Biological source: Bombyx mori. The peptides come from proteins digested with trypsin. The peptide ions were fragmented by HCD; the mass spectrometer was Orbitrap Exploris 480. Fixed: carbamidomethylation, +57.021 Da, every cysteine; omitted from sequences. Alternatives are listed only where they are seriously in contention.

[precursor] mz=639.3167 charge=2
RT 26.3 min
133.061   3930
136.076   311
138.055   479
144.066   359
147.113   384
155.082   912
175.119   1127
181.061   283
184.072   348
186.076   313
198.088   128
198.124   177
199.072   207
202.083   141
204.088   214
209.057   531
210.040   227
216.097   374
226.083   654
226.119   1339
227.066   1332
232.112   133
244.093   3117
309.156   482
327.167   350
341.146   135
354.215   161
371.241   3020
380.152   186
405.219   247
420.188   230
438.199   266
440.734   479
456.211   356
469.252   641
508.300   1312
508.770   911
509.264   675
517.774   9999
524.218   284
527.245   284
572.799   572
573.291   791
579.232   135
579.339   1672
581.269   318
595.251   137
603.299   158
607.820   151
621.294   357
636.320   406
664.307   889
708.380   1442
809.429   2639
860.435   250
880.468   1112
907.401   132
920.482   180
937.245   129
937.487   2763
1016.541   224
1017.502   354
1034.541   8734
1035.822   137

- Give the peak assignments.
  517.77 (y(10)++), 1034.54 (y(10)), 244.09 (b(2)), 371.24 (y(3)), 937.49 (y(9)), 809.43 (y(7)), 579.34 (y(5)), 708.38 (y(6)), 226.12 (int QP), 227.07 (b(2)-NH3), 508.30 (y(4)), 175.12 (y(1)), 880.47 (y(8)), 155.08 (int PG), 508.77 (y(10)-H2O++), 573.29 (y(11)-NH3++), 509.26 (y(10)-NH3++), 226.08 (b(2)-H2O), 469.25 (y(9)++), 572.80 (y(11)-H2O++), 440.73 (y(8)++), 216.10 (a(2)), 456.21 (int PGATE), 327.17 (int PGAT), 527.25 (int PGATEA), 405.22 (y(7)++), 198.12 (int QP-CO), 354.22 (y(3)-NH3), 341.15 (b(3)), 907.40 (b(9))

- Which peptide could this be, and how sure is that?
  DQPGATEAHPVR, high, 99%

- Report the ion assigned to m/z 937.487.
  You are looking at y(9) at m/z 937.487, which corresponds to the last 9 residues (GATEAHPVR), charge 1+.

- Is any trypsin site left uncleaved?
  None present.

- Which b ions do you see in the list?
  b2, b3 and b9.